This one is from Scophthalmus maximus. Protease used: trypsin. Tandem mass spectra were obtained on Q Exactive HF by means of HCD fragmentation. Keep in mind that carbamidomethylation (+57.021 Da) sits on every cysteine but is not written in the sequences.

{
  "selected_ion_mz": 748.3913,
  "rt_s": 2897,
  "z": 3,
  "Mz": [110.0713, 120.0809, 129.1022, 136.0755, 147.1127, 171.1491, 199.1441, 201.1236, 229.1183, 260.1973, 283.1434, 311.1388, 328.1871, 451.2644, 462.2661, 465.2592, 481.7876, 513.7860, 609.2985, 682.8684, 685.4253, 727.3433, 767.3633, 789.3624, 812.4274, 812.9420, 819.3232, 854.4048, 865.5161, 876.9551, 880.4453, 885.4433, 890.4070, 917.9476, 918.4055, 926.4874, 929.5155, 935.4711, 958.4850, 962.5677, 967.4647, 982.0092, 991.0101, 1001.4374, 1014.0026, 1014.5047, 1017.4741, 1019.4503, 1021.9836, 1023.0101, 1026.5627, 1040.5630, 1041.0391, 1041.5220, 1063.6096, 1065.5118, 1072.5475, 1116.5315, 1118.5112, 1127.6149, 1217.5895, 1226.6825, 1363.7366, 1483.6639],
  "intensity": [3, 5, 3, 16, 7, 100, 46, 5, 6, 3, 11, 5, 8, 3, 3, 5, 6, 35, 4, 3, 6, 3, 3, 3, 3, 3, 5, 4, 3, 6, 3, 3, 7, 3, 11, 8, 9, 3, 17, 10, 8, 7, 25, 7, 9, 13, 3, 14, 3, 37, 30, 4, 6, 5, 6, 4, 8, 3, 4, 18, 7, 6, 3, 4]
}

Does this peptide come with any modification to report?
Yes, specifically oxidation on M6 and oxidation on M13.

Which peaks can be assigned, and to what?
H immonium = 110.0713 | y1-H2O = 129.1022 | Y immonium = 136.0755 | y1 = 147.1127 | a2 = 171.1491 | b2 = 199.1441 | internal-VT = 201.1236 | internal-VE = 229.1183 | y2 = 260.1973 | b3 = 328.1871 | internal-LHVT = 451.2644 | y9 2+ = 465.2592 | y10-CH4SO 2+ = 481.7876 | y10 2+ = 513.7860 | b10 2+ = 609.2985 | y7 = 685.4253 | y15 2+ = 812.4274 | y9-CH4SO = 865.5161 | y16 2+ = 876.9551 | y17-CH4SO 2+ = 926.4874 | y9 = 929.5155 | y17 2+ = 958.4850 | y10-CH4SO = 962.5677 | y18-CH4SO 2+ = 991.0101 | y18-H2O 2+ = 1014.0026 | y18-NH3 2+ = 1014.5047 | b8 = 1017.4741 | y18 2+ = 1023.0101 | y10 = 1026.5627 | y11-CH4SO = 1063.6096 | y19 2+ = 1072.5475 | b9 = 1116.5315 | y11 = 1127.6149 | b10 = 1217.5895 | y12 = 1226.6825 | y13 = 1363.7366

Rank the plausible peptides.
VVEYEM(ox)LHVTPPM(ox)GPSLAIK (strong)

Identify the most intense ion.
Identity of m/z 171.1491: a2 - the first 2 residues (VV), charge 1+, minus CO.

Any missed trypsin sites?
None.

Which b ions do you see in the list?
b2, b3, b8, b9 and b10.

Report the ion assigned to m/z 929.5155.
That peak, m/z 929.5155, is y9: the last 9 residues (PMGPSLAIK), charge 1+.